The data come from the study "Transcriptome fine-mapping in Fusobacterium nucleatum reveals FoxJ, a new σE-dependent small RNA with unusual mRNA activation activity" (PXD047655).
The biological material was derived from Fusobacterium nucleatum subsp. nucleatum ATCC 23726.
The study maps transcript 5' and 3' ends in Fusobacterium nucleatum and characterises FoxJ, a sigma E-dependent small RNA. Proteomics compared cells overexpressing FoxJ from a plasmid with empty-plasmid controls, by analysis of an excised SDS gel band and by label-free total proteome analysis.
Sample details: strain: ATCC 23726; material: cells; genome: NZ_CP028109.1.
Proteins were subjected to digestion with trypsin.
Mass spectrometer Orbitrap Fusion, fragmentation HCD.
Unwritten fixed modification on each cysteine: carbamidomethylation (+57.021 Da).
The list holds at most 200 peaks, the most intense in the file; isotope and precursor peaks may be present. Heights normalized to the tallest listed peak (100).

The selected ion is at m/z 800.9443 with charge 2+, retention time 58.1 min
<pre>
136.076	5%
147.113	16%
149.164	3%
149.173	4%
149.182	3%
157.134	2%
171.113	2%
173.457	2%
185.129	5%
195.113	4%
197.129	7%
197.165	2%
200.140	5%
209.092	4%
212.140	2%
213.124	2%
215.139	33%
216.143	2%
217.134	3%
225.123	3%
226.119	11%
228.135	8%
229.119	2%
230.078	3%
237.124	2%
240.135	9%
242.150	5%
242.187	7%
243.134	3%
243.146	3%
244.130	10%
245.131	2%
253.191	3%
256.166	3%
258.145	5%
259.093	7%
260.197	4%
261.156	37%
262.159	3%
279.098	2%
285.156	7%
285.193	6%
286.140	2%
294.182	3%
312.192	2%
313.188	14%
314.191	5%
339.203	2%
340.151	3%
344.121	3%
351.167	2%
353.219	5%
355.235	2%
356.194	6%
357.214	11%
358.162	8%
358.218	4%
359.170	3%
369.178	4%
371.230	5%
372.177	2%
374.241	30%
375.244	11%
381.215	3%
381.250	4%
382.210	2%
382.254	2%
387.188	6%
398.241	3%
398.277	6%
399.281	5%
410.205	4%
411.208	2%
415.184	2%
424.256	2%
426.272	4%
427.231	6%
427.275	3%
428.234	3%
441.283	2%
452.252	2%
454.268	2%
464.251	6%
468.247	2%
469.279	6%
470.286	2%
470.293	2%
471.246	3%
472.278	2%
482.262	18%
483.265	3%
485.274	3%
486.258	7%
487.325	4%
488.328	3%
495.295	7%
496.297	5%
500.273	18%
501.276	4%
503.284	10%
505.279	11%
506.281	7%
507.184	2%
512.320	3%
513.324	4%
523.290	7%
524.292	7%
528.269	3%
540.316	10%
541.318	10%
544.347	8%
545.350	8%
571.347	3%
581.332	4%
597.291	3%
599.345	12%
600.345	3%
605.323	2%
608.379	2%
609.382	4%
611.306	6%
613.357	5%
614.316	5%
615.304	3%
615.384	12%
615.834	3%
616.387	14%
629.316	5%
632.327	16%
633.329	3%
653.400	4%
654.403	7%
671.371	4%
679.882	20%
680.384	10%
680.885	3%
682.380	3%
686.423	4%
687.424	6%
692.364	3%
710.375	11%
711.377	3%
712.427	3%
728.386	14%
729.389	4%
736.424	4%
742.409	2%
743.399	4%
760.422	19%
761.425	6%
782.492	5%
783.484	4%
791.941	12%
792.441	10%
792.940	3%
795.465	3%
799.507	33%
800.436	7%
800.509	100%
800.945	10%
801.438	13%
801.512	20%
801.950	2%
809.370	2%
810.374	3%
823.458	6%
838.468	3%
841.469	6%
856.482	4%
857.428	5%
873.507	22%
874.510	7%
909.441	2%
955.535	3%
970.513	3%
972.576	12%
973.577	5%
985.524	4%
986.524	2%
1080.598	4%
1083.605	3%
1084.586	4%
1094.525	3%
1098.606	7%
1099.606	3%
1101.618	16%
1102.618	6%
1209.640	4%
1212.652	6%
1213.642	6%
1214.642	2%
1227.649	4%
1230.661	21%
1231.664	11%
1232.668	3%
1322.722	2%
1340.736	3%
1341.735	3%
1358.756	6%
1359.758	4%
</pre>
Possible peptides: {"EIKEEVLKEEINK": "very high, 99%"}
Calculated monoisotopic mass: 1599.8720 Da
Error: +1.3 ppm
Species: Fusobacterium nucleatum
Stretches of unproven order: none
Labelled peaks: y1 147.113 | y2 261.156 | y3 374.241 | y4 503.284 | y5 632.327 | y6 760.422 | y7 873.507 | y8 972.576 | y9 1101.618 | y10 1230.661 | y10²⁺ 615.834 | y11 1358.756 | y11²⁺ 679.882 | y12²⁺ 736.424 | b2 243.134 | b3 371.230 | b4 500.273 | b5 629.316 | b6 728.386 | b7 841.469 | b9 1098.606 | b10 1227.649 | b11 1340.736 | y2-H2O 243.146 | y2-NH3 244.130 | y3-NH3 357.214 | y4-H2O 485.274 | y4-NH3 486.258 | y5-H2O 614.316 | y5-NH3 615.304 | y6-H2O 742.409 | y6-NH3 743.399 | y7-NH3 856.482 | y9-H2O 1083.605 | y9-NH3 1084.586 | y10-H2O 1212.652 | y10-NH3 1213.642 | y11-NH3 1341.735 | y11-NH3²⁺ 671.371 | b2-H2O 225.123 | b3-H2O 353.219 | b4-H2O 482.262 | b5-H2O 611.306 | b6-H2O 710.375 | b7-H2O 823.458 | b9-H2O 1080.598 | b10-H2O 1209.640 | b10-H2O²⁺ 605.323 | b11-H2O 1322.722 | a2 215.139 | a4 472.278 | p-H2O²⁺ 791.941 | p²⁺ 800.945 | internal-IN-CO 200.140 | internal-IN 228.135 | internal-EV 229.119 | internal-KE-H2O 240.135 | internal-IK 242.187 | internal-KE 258.145 | internal-EE 259.093 | internal-EEV-H2O 340.151 | internal-EEV 358.162 | internal-KEE-H2O 369.178 | internal-EEI 372.177 | internal-KEE 387.188 | internal-EEVL 471.246 | a2 isotope 216.143 | y2-NH3 isotope 245.131 | y2 isotope 262.159 | y3-NH3 isotope 358.218 | y3 isotope 375.244 | b4-H2O isotope 483.265 | b4 isotope 501.276 | y5 isotope 633.329 | y11²⁺ isotope 680.384 | y11²⁺ 2nd isotope 680.885 | b6-H2O isotope 711.377 | b6 isotope 729.389 | y6 isotope 761.425 | p-H2O²⁺ isotope 792.441 | p-H2O²⁺ 2nd isotope 792.940 | y7 isotope 874.510 | y8 isotope 973.577 | b9 isotope 1099.606 | y9 isotope 1102.618 | y10-NH3 isotope 1214.642 | y10 isotope 1231.664 | y10 2nd isotope 1232.668 | y11 isotope 1359.758